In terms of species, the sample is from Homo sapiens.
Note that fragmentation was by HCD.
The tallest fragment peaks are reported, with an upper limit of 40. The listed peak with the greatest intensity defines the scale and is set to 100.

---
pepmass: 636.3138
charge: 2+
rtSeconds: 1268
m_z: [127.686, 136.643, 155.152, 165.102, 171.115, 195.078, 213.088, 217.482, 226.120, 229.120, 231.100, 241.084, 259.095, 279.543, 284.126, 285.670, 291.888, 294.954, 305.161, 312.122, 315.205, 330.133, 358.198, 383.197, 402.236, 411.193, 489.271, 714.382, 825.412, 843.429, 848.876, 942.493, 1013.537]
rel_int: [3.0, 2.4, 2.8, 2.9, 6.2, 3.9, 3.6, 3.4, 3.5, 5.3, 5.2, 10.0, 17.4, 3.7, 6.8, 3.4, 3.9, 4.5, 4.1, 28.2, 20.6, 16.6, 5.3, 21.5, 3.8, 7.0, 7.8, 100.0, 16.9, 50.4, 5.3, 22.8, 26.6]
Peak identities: y7 (714.38), y8 (843.43), b3-H2O (312.12), y10 (1013.54), y9 (942.49), y3 (315.21), b2 (259.10), y8-H2O (825.41), b3 (330.13), b2-H2O (241.08), y5 (489.27), b4-H2O (411.19), int AV (171.12), int VE (229.12), a2 (231.10), y4 (402.24), int PQ (226.12)
Putative peptide: EEAVEPQSSPAK [99%]
PTMs: none
Elemental formula: C53H86N14O22
Share of listed intensity explained: 81%
Taxon: Homo sapiens
Precursor neutral mass: 1270.613 Da